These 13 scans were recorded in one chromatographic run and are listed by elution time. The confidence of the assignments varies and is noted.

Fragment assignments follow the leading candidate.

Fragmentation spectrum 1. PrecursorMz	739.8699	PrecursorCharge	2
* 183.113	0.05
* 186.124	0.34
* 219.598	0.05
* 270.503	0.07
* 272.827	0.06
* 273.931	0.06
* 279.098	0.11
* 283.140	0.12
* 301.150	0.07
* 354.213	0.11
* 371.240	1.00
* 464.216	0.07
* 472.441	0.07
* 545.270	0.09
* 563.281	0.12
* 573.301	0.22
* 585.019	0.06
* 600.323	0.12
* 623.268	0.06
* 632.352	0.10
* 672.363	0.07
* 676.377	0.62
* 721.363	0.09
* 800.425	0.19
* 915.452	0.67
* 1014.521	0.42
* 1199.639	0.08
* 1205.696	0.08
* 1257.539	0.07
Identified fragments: 371.240 [y3], 573.301 [y5], 672.363 [y6], 800.425 [y7], 915.452 [y8], 1014.521 [y9], 1199.639 [y11], 600.323 [y11^2], 279.098 [b2], 464.216 [b4], 563.281 [b5], 354.213 [y3-17], 545.270 [b5-18], 186.124 [GK internal], 301.150 [DGK internal]
Candidate sequences:
  YDGKVDQVSDPVR at M+1 (confident)
Modifications: none
Elemental formula: C63H100N18O23
Protein match: DNA-directed RNA polymerase subunit beta' (rpoC, Q8KG14)
Location: 591-603
Protein's organism: Chlorobaculum tepidum
Residues the ladder does not order: Y1-D2, G3-K4, S9-D10, P11-R13

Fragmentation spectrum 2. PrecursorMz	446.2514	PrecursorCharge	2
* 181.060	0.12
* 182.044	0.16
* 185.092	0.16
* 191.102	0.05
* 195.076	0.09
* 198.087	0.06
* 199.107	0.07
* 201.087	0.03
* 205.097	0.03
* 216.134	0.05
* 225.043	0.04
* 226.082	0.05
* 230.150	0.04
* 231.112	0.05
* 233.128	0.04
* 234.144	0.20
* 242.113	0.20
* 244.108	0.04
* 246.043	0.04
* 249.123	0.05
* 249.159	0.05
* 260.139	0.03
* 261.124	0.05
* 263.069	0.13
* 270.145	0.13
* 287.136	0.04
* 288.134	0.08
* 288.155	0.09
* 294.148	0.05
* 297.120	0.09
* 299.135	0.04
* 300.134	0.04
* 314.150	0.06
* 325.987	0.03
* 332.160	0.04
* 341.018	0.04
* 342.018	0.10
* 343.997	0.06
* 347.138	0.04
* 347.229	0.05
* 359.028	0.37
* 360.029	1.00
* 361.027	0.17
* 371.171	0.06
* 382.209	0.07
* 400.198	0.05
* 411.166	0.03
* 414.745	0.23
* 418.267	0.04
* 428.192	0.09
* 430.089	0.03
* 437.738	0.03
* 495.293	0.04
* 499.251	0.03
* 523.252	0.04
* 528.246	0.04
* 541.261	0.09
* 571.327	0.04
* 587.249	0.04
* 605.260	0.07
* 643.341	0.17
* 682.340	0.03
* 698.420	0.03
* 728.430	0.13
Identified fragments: 234.144 [y2], 347.229 [y3], 418.267 [y4], 728.430 [y7], 216.134 [y2-18], 528.246 [b5-17], 249.159 [a2], 437.738 [prec-17^2]
Candidate sequences:
  YIT[Dehydrated]NALSK (possible)

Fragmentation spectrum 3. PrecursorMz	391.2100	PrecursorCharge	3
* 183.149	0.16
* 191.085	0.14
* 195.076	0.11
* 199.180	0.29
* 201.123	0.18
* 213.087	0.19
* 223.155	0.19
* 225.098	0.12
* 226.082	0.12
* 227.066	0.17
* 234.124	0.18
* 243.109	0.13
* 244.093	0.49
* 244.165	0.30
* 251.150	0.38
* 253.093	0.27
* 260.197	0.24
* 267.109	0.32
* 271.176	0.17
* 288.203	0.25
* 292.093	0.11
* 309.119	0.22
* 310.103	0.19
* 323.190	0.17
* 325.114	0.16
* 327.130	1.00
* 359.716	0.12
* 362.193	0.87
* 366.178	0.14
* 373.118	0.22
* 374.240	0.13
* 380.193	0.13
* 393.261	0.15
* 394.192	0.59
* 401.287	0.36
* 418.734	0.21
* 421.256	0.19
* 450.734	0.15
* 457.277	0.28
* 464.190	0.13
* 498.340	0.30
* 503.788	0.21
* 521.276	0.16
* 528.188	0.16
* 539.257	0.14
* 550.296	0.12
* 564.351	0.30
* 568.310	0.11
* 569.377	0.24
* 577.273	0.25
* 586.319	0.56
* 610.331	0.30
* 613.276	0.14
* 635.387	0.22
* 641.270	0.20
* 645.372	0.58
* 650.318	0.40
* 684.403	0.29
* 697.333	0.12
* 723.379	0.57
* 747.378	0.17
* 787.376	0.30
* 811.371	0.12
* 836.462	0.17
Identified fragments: 260.197 [y2], 374.240 [y3], 521.276 [y4], 650.318 [y5], 787.376 [y6], 394.192 [y6^2], 450.734 [y7^2], 457.277 [y4-64], 586.319 [y5-64], 723.379 [y6-64], 362.193 [y6-64^2], 836.462 [y7-64], 418.734 [y7-64^2], 244.165 [a3]
Candidate sequences:
  TGLLHEM[Oxidation]NLK (probable)
Modifications: oxidation on M7
Elemental formula: C50H86N14O16S
Error: +1.3 ppm
Protein match: Small ribosomal subunit protein bS16 (rpsP, Q8KD88)
Location: 76-85
Protein's organism: Chlorobaculum tepidum
Residues the ladder does not order: T1-L3, L9-K10

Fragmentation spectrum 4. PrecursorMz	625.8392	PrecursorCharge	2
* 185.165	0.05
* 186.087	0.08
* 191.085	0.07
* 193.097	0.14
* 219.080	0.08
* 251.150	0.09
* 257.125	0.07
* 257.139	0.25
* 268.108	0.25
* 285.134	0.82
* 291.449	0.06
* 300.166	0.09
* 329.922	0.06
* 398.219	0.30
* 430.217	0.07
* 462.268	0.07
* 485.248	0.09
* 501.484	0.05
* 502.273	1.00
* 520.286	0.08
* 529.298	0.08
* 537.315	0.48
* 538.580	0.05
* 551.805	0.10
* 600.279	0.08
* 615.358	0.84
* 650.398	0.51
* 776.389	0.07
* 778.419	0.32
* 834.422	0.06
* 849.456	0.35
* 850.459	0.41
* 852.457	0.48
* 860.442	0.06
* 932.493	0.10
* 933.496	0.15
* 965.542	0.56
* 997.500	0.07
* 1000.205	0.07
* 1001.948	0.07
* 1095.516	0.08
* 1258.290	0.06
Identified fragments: 537.315 [y5], 650.398 [y6], 852.457 [y8], 965.542 [y9], 551.805 [y10^2], 285.134 [b2], 398.219 [b3], 485.248 [b4], 600.279 [b5], 520.286 [y5-17], 257.139 [a2], 251.150 [HL internal]
Candidate sequences:
  FHLSDIPPAPR at M+1 (confident)
Modifications: none
Elemental formula: C58H88N16O15
Protein match: Chaperone protein DnaK (dnaK, Q8KEP3)
Location: 450-460
Protein's organism: Chlorobaculum tepidum
Residues the ladder does not order: P7-R11

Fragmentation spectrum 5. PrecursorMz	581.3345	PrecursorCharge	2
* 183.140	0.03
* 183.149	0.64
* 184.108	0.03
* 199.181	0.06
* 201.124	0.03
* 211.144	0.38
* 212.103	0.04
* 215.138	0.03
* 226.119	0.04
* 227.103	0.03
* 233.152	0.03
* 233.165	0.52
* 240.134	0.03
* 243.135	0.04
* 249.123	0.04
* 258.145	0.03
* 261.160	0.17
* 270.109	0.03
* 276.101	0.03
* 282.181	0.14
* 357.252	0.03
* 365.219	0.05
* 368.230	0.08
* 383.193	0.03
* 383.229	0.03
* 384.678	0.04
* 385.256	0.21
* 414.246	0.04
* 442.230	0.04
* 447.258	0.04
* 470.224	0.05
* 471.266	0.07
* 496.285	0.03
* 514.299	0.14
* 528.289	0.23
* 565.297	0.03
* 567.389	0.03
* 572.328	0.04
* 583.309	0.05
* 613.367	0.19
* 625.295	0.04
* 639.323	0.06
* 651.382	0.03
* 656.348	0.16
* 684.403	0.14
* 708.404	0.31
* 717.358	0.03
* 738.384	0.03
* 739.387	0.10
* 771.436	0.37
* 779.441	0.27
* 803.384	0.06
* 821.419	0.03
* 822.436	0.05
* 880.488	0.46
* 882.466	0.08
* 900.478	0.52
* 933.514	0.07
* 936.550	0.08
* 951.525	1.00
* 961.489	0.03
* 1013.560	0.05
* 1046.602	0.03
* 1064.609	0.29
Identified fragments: 651.382 [y5], 708.404 [y6], 779.441 [y7], 880.488 [y8], 951.525 [y9], 1064.609 [y10], 211.144 [b2], 282.181 [b3], 383.229 [b4], 933.514 [y9-18], 1046.602 [y10-18], 365.219 [b4-18], 183.149 [a2], 572.328 [prec-18^2], 201.124 [SL internal], 240.134 [GSL-18 internal], 258.145 [GSL internal]
Candidate sequences:
  PLATAGSLLYR (confident)
Modifications: none
Elemental formula: C53H88N14O15
Error: -0.8 ppm
Protein match: Sulfur oxidation protein SoxB (soxB, Q8KDM5)
Location: 424-434
Protein's organism: Chlorobaculum tepidum
Residues the ladder does not order: S7-R11

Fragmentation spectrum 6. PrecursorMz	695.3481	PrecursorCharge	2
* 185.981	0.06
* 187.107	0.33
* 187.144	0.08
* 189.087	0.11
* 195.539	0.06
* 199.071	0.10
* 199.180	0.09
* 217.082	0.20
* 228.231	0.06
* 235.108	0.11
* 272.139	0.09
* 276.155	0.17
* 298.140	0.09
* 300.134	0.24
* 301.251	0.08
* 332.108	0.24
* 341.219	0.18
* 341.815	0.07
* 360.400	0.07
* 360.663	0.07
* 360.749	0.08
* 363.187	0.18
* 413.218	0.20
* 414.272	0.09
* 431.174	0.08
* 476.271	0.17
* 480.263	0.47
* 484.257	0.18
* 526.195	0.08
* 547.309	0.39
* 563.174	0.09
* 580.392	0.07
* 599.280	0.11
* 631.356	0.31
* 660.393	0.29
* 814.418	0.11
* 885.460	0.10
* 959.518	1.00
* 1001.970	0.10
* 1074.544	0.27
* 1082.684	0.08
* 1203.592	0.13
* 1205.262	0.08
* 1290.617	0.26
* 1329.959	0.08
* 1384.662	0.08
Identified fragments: 276.155 [y2], 363.187 [y3], 476.271 [y4], 547.309 [y5], 660.393 [y6], 959.518 [y8], 480.263 [y8^2], 1074.544 [y9], 1203.592 [y10], 1290.617 [y11], 187.107 [b2], 431.174 [b4], 298.140 [b3-18], 189.087 [SE-28 internal], 199.071 [SE-18 internal], 217.082 [SE internal], 272.139 [PW[Oxidation]-28 internal], 300.134 [PW[Oxidation] internal], 332.108 [SED internal], 413.218 [PW[Oxidation]I internal], 484.257 [PW[Oxidation]IA internal]
Candidate sequences:
  VSEDPW[Oxidation]IALSEK (likely)

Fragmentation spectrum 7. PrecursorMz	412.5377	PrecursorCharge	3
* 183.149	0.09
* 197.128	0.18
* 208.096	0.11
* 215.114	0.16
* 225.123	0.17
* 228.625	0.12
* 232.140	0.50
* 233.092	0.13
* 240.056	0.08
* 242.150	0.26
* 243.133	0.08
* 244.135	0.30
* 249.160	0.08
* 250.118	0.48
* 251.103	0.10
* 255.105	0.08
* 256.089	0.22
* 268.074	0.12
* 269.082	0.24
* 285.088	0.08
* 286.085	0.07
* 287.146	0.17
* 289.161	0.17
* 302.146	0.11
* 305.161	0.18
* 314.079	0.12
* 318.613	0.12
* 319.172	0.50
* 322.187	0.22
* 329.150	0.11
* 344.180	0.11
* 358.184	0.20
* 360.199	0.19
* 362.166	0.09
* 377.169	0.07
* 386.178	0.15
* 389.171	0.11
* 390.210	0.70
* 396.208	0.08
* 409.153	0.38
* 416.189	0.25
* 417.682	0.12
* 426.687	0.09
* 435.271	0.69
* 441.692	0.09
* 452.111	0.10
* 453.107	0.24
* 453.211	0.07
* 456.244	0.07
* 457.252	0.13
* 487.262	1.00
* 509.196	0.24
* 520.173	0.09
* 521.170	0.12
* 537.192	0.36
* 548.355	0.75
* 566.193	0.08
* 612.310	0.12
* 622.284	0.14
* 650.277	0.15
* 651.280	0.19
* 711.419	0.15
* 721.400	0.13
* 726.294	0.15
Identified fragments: 232.140 [y2], 319.172 [y3], 390.210 [y4], 487.262 [y5], 244.135 [y5^2], 242.150 [b2], 537.192 [b4], 650.277 [b5], 215.114 [y2-17], 302.146 [y3-17], 225.123 [b2-17], 509.196 [a4]
Candidate sequences:
  LQIELVPASGR with an iron(III) ion in place of three protons (+52.911 Da) (unlocalised) (probable)
Protein match: P840 reaction center 17 kDa protein (pscD, Q8KEP5)
Location: 47-57
Protein's organism: Chlorobaculum tepidum

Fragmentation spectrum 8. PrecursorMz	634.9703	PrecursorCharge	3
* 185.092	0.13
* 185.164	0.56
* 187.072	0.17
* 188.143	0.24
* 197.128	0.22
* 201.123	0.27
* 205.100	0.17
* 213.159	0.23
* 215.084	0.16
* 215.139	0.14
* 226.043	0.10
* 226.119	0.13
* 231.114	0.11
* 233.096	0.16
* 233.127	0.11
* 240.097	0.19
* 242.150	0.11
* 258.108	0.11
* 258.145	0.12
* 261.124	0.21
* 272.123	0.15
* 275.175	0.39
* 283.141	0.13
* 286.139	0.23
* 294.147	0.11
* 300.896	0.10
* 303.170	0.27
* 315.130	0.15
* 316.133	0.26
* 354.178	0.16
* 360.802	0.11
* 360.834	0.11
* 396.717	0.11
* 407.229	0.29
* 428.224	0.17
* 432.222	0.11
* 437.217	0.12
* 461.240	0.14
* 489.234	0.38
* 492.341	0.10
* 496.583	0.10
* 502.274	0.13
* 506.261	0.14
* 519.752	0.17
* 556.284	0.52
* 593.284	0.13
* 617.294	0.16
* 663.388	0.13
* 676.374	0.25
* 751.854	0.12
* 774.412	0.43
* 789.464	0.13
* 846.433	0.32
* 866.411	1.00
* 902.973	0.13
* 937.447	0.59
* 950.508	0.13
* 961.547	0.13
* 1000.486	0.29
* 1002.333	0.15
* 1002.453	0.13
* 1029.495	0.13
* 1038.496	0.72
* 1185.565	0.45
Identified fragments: 428.224 [y4], 556.284 [y6], 866.411 [y10], 937.447 [y11], 1038.496 [y12], 519.752 [y12^2], 1185.565 [y13], 593.284 [y13^2], 233.096 [b2], 215.084 [b2-18], 316.133 [b3-18], 205.100 [a2], 272.123 [VDG internal], 286.139 [DGL internal]
Candidate sequences:
  MTTVDGLFTAGD[Dehydrated]GVGASGHK (unlikely)

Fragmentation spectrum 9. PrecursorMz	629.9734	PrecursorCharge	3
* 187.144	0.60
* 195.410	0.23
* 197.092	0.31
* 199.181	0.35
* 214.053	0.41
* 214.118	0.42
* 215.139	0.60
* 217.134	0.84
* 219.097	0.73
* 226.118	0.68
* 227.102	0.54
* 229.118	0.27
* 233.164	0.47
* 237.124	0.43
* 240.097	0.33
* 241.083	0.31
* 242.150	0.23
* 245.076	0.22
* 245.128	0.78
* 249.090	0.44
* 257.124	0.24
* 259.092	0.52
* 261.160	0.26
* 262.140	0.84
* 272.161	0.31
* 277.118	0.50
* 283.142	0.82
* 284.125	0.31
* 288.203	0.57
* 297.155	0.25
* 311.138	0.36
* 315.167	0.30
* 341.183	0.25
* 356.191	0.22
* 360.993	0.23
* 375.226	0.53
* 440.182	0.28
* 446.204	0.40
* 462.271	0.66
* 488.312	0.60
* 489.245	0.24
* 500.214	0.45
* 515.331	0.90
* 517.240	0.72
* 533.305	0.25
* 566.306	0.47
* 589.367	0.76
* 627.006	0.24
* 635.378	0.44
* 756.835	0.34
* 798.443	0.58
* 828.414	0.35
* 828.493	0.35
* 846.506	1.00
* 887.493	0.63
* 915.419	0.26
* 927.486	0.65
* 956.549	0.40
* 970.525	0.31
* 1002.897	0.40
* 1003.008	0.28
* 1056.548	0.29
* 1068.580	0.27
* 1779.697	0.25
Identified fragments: 262.140 [y2], 375.226 [y3], 488.312 [y4], 635.378 [y5], 798.443 [y6], 927.486 [y7], 214.118 [b2], 315.167 [b3], 197.092 [b2-17], 297.155 [b3-18]
Candidate sequences:
  VNTYAGPEQ[Deamidated]EYFLIDK (possible)
  VNTYAGPEQEYFLIDK at M+1 (unlikely)
Protein match: Glutamine synthetase (glnA, Q8KCK4)
Location: 195-210
Protein's organism: Chlorobaculum tepidum

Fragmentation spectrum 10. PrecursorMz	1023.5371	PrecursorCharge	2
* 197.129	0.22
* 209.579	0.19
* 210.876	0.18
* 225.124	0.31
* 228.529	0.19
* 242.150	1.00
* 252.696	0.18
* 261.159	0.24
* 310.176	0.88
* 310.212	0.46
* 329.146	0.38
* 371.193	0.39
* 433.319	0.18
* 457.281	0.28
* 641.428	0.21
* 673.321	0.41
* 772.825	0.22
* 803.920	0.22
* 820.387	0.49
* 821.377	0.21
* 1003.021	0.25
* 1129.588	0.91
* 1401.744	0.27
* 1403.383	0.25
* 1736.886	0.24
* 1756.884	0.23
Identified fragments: 310.176 [y2], 673.321 [y5], 820.387 [y6], 1129.588 [y9], 1401.744 [y12], 242.150 [b2], 371.193 [b3], 225.124 [b2-17], 197.129 [PV internal], 261.159 [LF internal], 310.212 [PVL internal], 329.146 [QEA internal], 457.281 [PVLF internal]
Candidate sequences:
  LQEATTSGKPVLFFTDYK at M+1 (probable)
Modifications: none
Elemental formula: C95H145N21O29
Protein match: prolyl oligopeptidase (CT1301, Q8KCV9)
Location: 646-663
Protein's organism: Chlorobaculum tepidum
Residues the ladder does not order: L1-Q2, A4-T6, S7-K9, P10-L12, F14-D16, Y17-K18

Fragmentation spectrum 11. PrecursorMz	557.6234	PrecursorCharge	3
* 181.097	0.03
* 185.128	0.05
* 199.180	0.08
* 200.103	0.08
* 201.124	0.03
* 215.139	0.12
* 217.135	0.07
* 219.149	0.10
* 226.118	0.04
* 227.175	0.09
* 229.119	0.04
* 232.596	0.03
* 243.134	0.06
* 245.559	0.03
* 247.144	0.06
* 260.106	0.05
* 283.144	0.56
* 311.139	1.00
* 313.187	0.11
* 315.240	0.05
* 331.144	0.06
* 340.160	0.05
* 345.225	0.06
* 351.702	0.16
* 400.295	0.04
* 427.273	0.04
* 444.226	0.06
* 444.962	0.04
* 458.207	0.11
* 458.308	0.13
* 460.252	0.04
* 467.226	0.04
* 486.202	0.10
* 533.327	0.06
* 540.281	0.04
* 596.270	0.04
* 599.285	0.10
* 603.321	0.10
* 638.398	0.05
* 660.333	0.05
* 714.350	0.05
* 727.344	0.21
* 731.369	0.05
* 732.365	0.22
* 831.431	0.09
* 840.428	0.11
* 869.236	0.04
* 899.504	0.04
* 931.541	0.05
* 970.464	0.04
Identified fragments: 603.321 [y5], 732.365 [y6], 831.431 [y7], 486.202 [b4], 599.285 [b5], 727.344 [b6], 840.428 [b7], 714.350 [y6-18], 458.207 [a4]
Candidate sequences:
  M[Oxidation]D[Dehydrated]QLIQLVEATQQR (possible)

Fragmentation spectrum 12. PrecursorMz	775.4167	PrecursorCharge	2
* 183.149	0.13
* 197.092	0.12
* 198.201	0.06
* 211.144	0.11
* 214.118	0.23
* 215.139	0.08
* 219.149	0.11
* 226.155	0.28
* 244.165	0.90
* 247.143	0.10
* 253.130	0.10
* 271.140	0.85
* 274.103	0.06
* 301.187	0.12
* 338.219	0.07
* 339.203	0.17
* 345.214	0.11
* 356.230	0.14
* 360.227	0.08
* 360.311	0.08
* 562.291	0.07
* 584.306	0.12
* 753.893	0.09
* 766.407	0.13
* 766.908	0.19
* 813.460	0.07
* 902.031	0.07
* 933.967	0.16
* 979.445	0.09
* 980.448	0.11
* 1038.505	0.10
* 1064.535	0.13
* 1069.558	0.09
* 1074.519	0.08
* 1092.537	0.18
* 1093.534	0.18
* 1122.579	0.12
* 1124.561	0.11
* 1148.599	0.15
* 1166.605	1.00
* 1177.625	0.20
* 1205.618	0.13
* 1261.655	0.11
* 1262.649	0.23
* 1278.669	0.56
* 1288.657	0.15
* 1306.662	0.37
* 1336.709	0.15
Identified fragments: 244.165 [y2], 345.214 [y3], 1069.558 [y9], 1166.605 [y10], 1336.709 [y12], 214.118 [b2], 271.140 [b3], 979.445 [b9], 1092.537 [b10], 1205.618 [b11], 1306.662 [b12], 226.155 [y2-18], 1148.599 [y10-18], 197.092 [b2-17], 253.130 [b3-18], 1074.519 [b10-18], 1288.657 [b12-18], 1064.535 [a10], 1177.625 [a11], 1278.669 [a12], 766.407 [prec-18^2], 766.908 [prec-17^2], 183.149 [LP-28 internal], 211.144 [LP internal], 215.139 [LT internal], 1093.534 [b10 M+1]
Candidate sequences:
  VNGLPFEEALLTPK and a sodium ion in place of a proton (+21.982 Da), position not fixed by the fragments (probable)
Protein match: Large ribosomal subunit protein uL15 (rplO, Q8KAJ0)
Location: 158-171
Protein's organism: Chlorobaculum tepidum

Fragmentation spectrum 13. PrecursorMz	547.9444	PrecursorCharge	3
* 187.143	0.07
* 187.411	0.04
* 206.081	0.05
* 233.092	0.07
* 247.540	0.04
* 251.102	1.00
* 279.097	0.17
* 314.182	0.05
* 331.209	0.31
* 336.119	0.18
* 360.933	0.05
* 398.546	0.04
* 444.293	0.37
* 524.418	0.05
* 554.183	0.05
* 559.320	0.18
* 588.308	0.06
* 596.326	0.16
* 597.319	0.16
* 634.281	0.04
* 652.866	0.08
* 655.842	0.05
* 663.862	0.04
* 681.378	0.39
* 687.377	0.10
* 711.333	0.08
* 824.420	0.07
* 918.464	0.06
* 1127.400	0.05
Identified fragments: 331.209 [y3], 444.293 [y4], 711.333 [y6], 824.420 [y7], 597.319 [y11^2], 279.097 [b2], 336.119 [b3], 314.182 [y3-17], 588.308 [y11-18^2], 251.102 [a2]
Candidate sequences:
  DYGIGAQILQDLGVR with an aluminium ion in place of three protons (+23.958 Da); the site is not settled (probable)
Protein match: Riboflavin biosynthesis protein RibBA (ribBA, Q8KC35)
Location: 337-351
Protein's organism: Chlorobaculum tepidum

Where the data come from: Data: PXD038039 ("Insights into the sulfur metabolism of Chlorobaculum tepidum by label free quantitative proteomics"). The specimen is from Chlorobaculum tepidum TLS. Sample conditions: material: whole cell lysate; time: 40 hours post incubation. The digest was prepared with trypsin. Which fragmentation method? HCD.